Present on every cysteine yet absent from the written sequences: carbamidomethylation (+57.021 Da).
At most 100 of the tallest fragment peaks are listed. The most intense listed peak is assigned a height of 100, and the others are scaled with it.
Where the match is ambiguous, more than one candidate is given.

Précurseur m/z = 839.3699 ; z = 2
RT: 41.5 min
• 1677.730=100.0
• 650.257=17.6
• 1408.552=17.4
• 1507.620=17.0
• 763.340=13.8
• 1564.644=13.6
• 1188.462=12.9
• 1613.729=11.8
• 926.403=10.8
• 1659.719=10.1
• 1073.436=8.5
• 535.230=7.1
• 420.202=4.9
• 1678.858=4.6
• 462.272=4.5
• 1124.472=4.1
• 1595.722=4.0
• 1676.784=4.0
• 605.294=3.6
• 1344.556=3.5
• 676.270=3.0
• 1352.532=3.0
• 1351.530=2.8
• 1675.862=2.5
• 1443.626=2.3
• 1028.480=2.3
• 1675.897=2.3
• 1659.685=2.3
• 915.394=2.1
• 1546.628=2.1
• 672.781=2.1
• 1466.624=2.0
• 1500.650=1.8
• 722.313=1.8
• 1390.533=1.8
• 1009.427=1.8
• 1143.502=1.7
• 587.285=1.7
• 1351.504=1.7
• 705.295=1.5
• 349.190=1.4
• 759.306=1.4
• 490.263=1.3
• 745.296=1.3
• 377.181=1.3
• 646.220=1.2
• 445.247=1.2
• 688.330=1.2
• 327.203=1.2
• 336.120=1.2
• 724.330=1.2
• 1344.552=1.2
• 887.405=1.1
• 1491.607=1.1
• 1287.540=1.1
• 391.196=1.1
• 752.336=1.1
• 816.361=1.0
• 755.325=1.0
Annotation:
m/z 327.203: b4
m/z 336.120: int GYD
m/z 377.181: int GVGY
m/z 420.202: y3
m/z 462.272: a5
m/z 490.263: b5
m/z 535.230: y4
m/z 587.285: b6-H2O
m/z 605.294: b6
m/z 650.257: y5
m/z 676.270: y10++
m/z 688.330: b7-CH4SO
m/z 724.330: a7
m/z 752.336: b7
m/z 763.340: y6
m/z 915.394: b8
m/z 926.403: y7
m/z 1028.480: b9
m/z 1073.436: y8
m/z 1124.472: y9-CH4SO
m/z 1143.502: b10
m/z 1188.462: y9
m/z 1287.540: y10-CH4SO
m/z 1344.552: y11-CH4SO
m/z 1351.530: y10
m/z 1352.532: y10 13C
m/z 1390.533: y11-H2O
m/z 1408.552: y11
m/z 1443.626: y12-CH4SO
m/z 1500.650: y13-CH4SO
m/z 1507.620: y12
m/z 1546.628: y13-H2O
m/z 1564.644: y13
m/z 1677.730: prec
Peptide call: LGVGYDM(ox)YLDDMNR (confident)
PTMs: oxidation on M7
Intensity explained: 80%
Bonds covered: 11 of 13
Organism: Chryseobacterium nematophagum
Stretches of unproven order: M12-R14

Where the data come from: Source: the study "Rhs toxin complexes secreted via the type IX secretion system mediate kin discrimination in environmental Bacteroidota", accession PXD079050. The sample originates from Chryseobacterium nematophagum. Conditions of this sample: material: culture supernatant (secreted proteins); time: overnight culture; extract: TCA precipitation. The digesting enzyme was trypsin. Measurements were performed with timsTOF HT as the instrument.